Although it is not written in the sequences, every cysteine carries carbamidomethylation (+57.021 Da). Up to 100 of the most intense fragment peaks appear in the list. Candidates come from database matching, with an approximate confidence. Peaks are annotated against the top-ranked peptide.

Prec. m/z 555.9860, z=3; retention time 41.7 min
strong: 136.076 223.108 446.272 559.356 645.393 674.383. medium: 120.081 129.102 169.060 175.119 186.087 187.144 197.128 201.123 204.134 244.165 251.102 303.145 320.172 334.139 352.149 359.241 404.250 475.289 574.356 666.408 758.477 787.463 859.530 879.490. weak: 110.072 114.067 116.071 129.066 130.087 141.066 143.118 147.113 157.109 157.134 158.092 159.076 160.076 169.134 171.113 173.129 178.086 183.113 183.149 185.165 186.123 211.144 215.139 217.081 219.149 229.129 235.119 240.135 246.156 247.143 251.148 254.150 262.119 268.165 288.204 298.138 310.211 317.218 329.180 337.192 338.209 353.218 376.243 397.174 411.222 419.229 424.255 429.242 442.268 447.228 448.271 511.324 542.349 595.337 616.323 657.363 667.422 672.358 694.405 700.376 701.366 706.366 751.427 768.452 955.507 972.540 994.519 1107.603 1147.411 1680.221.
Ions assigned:
- y1, 175.119
- y2, 246.156
- y3, 359.241
- y4, 446.272
- y5, 559.356
- y6, 674.383
- y7, 787.463
- y9, 972.540
- b2, 320.172
- b3, 448.271
- b4, 595.337
- b5, 694.405
- b6, 751.427
- b7, 879.490
- b9, 1107.603
- y1-H2O, 157.109
- y1-NH3, 158.092
- y2-NH3, 229.129
- y4-NH3, 429.242
- y6-NH3, 657.363
- y6-NH3 2+, 329.180
- b2-NH3, 303.145
- a5, 666.408
- int(IS-CO), 173.129
- int(IS-H2O), 183.113
- int(GQ), 186.087
- int(IS), 201.123
- int(FV-CO), 219.149
- int(FV), 247.143
- immonium F, 120.081
- immonium Y, 136.076
Proposed sequence: YRKFVGQLDISIAR - very high
PTMs: none
Calculated monoisotopic mass: 1664.9362 Da
Organism: Homo sapiens
Measured neutral mass: 1664.936 Da
Order not fixed by the main ion series: Y1-R2

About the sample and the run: Derived from Homo sapiens. Digestion enzyme: trypsin. Peptides were fragmented with HCD.